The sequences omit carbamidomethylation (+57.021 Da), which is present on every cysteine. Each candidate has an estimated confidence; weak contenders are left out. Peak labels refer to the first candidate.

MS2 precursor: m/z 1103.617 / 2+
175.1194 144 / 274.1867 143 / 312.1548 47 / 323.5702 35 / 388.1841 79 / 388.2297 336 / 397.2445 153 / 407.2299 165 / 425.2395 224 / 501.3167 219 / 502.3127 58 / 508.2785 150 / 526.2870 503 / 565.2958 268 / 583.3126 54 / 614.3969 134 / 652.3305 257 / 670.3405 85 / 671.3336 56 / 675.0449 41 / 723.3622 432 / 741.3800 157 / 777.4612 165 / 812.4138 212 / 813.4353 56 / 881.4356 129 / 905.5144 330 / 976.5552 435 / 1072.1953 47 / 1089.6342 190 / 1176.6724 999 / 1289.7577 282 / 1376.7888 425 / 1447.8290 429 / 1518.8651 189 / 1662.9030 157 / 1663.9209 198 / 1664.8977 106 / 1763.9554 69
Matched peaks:
y1+ +R	175.1194
y2+ +V	274.1867
y3+ +N	388.2297
y4+ +I	501.3167
y5+ +L	614.3969
y6+ +Y	777.4612
y7+ +Q	905.5144
y8+ +A	976.5552
y9+ +L	1089.6342
y10+ +S	1176.6724
y11+ +I	1289.7577
y12+ +S	1376.7888
y13+ +A	1447.8290
y14+ +A	1518.8651
y16+ +GS	1662.9030
y17+ +T	1763.9554
b3-NH3+	312.1548
b4-NH3+	425.2395
b5-NH3+	526.2870
b6-NH3+	583.3126
b7-NH3+	670.3405
b8-NH3+	741.3800
b9-NH3+	812.4138
Call: QVTITGSAASISLAQYLINVR via the M+1 peak
Assignment confidence: fairly confident, 90%
Modifications: none
Chemical formula: C97H165N27O31
Cleavages seen: 16 of 20
Source protein: Poly(rC)-binding protein 2 (PCBP2, Q15366)
Order taken from the database: Q1-I4, G6-S7

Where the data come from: This one is from Homo sapiens. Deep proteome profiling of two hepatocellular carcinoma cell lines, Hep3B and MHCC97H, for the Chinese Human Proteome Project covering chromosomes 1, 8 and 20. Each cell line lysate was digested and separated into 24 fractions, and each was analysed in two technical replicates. Sample conditions: run type: fraction series; strain: MHCC97H; material: cells; health: hepatocellular carcinoma; method: Q Exactive, data-dependent LC-MS/MS; fraction: fraction 21. The experiment used HCD for fragmentation.